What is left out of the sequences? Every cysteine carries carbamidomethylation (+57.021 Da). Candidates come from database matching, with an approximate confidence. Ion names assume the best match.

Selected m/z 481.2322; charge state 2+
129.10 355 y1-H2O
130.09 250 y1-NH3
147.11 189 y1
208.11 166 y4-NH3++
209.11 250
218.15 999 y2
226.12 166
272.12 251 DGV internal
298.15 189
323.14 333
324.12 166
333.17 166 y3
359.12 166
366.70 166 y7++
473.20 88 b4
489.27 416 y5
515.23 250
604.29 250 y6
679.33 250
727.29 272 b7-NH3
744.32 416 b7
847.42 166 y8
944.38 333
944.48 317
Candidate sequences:
* NDKDGVN(+0.98)AK, 0.99
Elemental formula: C38H64N12O17
Error: -1.4 ppm
Bond coverage: 7 of 8
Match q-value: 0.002
Precursor neutral mass: 960.450 Da

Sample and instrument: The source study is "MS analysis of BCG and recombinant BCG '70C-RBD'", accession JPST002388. Peptides were produced with trypsin as the protease. Which instrument? TripleTOF 5600.